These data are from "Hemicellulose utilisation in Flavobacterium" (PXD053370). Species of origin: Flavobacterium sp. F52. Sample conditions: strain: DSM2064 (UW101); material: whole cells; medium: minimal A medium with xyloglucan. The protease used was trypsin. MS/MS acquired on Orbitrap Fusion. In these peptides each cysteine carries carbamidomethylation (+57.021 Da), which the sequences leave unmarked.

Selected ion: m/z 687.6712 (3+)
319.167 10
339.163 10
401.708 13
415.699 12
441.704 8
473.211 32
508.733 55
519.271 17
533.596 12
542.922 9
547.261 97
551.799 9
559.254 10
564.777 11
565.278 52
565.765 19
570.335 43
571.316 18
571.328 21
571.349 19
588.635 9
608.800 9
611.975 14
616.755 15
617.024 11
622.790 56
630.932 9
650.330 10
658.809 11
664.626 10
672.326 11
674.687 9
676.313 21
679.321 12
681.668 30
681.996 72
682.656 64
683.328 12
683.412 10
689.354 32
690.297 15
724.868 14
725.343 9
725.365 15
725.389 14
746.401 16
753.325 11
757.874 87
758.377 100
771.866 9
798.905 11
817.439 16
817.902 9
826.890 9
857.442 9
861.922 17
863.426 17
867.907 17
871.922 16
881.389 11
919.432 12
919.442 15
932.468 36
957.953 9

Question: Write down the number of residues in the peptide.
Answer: Number of residues: 19.

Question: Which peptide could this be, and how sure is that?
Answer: [Gln->pyro-Glu]-QLNAHPWDALDANLTVGDK
Probability: 0.99

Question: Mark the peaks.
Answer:
| m/z | ion |
|---|---|
| 758.377 | y14²⁺ isotope |
| 547.261 | b5 |
| 757.874 | y14²⁺ |
| 681.996 | precursor-NH3³⁺ |
| 622.790 | b11²⁺ |
| 508.733 | b9²⁺ |
| 565.278 | b10²⁺ |
| 932.468 | y9 |
| 473.211 | b8²⁺ |
| 681.668 | precursor-H2O³⁺ |
| 863.426 | b16-NH3²⁺ |
| 519.271 | y5 |
| 861.922 | y16²⁺ |
| 817.439 | y8 |
| 871.922 | b16²⁺ |
| 746.401 | y7 |
| 415.699 | b7²⁺ |
| 339.163 | b3 |
| 319.167 | y3 |
| 957.953 | b18²⁺ |
| 771.866 | b14²⁺ |
| 817.902 | y15-NH3²⁺ |

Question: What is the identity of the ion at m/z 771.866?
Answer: The peak at m/z 771.866 is the ion b14²⁺, which here means the first 14 residues (QLNAHPWDALDANL), charge 2+.